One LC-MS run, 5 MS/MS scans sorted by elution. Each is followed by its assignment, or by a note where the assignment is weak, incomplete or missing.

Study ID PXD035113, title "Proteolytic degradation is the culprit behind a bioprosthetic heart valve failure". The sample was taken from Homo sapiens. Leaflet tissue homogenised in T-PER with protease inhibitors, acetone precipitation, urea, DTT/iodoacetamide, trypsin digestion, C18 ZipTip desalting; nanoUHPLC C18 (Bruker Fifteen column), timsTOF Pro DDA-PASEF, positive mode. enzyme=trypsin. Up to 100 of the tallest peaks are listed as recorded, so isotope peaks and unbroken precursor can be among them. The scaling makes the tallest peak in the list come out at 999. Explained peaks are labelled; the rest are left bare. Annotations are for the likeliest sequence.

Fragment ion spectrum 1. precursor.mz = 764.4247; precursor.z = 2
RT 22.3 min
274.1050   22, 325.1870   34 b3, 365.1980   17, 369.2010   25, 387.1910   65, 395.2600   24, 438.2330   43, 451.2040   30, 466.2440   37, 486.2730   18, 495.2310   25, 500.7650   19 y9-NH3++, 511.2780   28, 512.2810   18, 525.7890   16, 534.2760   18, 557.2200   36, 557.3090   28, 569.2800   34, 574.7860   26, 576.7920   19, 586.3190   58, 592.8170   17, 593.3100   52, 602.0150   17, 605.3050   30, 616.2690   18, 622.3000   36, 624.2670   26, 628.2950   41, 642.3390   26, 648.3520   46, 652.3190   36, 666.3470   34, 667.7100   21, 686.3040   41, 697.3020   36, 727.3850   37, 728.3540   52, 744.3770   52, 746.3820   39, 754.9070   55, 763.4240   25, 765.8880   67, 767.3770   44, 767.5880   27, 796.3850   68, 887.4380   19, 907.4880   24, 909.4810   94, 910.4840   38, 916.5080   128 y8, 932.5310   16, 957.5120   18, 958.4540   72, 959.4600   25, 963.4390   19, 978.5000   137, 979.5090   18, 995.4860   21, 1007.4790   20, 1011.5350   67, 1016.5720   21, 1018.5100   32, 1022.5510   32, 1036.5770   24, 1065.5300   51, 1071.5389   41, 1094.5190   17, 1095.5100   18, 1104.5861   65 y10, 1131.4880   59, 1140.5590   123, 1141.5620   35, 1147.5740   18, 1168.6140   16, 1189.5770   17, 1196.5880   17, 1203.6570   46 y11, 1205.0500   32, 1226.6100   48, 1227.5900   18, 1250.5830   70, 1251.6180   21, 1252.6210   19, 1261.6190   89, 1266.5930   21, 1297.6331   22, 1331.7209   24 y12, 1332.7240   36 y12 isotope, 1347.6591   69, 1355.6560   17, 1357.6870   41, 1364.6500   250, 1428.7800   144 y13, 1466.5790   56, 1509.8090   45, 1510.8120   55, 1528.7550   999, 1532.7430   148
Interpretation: VPQVSTP[Oxidation]TLVEVSR - doubtful

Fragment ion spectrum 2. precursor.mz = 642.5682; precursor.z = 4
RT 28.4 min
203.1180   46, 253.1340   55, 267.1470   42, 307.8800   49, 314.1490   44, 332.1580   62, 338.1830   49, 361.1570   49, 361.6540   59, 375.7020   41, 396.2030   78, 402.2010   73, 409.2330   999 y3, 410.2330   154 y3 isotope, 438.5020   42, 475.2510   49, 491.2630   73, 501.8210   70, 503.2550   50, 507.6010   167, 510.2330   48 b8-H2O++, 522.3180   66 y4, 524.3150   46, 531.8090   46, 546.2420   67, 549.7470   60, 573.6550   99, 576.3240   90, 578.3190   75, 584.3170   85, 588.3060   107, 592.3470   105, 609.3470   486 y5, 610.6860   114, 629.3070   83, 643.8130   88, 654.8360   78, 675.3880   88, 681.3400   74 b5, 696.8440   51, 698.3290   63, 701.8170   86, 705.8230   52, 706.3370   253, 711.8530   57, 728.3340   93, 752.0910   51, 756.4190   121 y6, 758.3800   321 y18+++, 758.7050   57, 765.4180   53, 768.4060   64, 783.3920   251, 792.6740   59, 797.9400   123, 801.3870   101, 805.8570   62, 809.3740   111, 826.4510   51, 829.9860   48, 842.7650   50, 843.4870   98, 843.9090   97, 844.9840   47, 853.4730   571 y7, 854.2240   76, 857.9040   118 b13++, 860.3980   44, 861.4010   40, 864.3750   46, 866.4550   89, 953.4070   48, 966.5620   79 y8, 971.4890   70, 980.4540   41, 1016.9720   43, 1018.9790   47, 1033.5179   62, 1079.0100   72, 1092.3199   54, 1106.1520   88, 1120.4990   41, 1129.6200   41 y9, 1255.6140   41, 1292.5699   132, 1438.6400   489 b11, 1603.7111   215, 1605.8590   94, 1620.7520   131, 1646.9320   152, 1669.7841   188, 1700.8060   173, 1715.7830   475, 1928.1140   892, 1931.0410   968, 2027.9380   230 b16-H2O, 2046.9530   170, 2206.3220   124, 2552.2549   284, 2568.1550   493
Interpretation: FFTREP[Oxidation]QDTYHYLPFSLPHR - doubtful; or FFTREPQDTYH[Oxidation]YLPFSLPHR - doubtful
Positional isomers that this scan does not fully resolve.

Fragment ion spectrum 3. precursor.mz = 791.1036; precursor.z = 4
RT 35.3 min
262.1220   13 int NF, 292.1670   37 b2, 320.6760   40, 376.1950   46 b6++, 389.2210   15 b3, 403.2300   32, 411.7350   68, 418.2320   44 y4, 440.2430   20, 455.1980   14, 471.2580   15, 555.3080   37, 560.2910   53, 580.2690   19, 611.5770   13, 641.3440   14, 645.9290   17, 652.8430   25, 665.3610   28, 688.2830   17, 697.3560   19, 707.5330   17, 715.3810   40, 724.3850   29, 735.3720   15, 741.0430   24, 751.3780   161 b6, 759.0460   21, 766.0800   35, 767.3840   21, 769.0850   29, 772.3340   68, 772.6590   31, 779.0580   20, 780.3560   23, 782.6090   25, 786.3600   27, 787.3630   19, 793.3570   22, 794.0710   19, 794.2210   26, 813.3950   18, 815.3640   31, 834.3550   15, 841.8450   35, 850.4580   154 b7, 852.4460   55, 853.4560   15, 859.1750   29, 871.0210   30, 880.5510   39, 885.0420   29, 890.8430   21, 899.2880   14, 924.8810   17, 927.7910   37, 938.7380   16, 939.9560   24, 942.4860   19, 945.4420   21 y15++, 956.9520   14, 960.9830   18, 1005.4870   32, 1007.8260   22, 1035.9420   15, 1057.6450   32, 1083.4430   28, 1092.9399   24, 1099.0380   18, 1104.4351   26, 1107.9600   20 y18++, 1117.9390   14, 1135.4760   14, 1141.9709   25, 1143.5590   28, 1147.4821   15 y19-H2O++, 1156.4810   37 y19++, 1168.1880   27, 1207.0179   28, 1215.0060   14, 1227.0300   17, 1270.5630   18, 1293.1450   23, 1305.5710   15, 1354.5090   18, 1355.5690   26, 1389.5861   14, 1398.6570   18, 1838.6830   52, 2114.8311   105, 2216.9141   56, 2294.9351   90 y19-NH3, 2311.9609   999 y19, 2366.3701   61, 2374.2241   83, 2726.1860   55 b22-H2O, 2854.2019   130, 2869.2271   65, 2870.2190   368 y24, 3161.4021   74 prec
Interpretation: YKPFSQVPTGEVFYYSC[Carbamidomethyl]EYNFVSPSK + a calcium ion in place of two protons (+37.947 Da) (site open) - tentative

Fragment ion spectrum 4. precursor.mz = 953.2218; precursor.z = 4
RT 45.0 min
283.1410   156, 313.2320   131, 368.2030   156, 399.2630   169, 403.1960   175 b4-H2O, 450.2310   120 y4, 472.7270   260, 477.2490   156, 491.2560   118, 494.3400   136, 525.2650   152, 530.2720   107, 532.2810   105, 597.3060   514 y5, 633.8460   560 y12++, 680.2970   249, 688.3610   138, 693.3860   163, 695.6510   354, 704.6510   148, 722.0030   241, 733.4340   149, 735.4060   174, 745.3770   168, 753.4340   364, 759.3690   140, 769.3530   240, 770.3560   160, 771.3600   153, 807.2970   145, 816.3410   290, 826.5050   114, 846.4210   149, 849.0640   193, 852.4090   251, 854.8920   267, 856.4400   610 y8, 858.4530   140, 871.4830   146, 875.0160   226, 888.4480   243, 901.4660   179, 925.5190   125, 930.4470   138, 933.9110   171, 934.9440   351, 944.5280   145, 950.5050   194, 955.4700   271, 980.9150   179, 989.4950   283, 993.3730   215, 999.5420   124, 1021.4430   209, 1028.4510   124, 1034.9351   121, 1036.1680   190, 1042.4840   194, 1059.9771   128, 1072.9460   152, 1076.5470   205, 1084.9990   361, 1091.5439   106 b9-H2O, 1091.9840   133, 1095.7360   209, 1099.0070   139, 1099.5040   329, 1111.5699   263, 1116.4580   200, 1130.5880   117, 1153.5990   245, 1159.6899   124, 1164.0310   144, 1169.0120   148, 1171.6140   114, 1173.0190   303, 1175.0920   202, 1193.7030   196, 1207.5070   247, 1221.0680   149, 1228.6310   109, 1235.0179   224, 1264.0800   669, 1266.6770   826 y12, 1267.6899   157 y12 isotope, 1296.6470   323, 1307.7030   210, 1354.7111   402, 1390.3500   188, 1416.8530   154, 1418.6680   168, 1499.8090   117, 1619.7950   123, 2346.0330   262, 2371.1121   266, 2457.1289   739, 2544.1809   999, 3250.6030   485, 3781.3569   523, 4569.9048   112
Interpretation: FATTFYQHLADSKNDNDNIFLSPLSISTAFAMTK at M+1 - doubtful; or FATTFYQHLADSKNDN[Deamidated]DNIFLSPLSISTAFAMTK - doubtful; or FATTFYQHLADSKN[Deamidated]DNDNIFLSPLSISTAFAMTK - doubtful; or FATTFYQHLADSKNDNDN[Deamidated]IFLSPLSISTAFAMTK - doubtful

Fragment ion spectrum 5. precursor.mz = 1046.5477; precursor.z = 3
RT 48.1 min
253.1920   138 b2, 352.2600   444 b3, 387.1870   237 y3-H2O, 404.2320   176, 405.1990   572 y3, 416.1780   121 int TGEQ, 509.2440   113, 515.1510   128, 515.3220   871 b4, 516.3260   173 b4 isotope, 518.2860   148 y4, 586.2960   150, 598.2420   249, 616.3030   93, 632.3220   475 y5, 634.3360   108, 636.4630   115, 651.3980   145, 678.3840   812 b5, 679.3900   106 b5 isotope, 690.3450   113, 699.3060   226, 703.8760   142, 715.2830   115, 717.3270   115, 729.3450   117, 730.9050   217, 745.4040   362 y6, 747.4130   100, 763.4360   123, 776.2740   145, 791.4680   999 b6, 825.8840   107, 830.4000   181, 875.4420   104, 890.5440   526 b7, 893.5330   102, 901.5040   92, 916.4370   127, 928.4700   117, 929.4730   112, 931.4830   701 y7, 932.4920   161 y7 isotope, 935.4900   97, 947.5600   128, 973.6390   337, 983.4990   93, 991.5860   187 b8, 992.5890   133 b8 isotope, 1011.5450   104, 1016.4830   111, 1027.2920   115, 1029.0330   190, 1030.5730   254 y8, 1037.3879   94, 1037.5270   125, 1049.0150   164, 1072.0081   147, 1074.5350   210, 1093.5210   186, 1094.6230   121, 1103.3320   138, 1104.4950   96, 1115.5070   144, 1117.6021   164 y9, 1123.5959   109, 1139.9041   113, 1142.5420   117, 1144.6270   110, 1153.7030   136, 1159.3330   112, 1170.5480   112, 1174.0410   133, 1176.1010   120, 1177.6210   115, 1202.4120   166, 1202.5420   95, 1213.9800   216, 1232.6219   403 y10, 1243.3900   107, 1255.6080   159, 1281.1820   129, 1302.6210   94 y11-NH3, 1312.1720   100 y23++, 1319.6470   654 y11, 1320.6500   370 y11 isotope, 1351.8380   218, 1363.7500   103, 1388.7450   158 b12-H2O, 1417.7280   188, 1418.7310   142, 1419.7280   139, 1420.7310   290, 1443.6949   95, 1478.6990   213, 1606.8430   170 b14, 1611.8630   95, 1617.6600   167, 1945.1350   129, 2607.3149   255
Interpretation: [Delta:H(2)C(2)]-LLVYYIVTGEQTAELVSDSVWLNIEEK - fairly confident
Modified residues: an acetaldehyde adduct on the N-terminus
Precursor error: -0.2 ppm